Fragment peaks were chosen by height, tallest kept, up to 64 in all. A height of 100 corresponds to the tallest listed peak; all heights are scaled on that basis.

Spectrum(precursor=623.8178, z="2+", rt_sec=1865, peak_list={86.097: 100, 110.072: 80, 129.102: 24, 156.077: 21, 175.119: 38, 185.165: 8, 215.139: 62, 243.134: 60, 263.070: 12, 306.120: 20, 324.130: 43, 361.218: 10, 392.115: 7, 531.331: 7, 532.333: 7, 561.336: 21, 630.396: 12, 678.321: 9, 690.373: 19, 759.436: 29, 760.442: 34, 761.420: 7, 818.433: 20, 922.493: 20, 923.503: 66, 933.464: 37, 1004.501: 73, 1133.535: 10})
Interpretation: IEAN[Deamidated]GAESISVR
Certainty: 0.99
Runners-up: none found
Formula: C51H87N15O21; Bond coverage: 9 of 11; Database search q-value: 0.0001; Neutral mass: 1245.621 Da
Peaks accounted for:
86.10 immonium L/I
1004.50 y10
215.14 a2
243.13 b2
175.12 y1
933.46 y9
561.34 y5
818.43 y8
690.37 y6
1133.54 y11
361.22 y3
761.42 y7

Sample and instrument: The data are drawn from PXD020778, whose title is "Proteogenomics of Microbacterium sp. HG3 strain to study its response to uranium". Sampled organism(s): Microbacterium sp. Conditions of this sample: strain: HG3. Protein digestion was performed with trypsin. The peptides were measured on Q Exactive HF.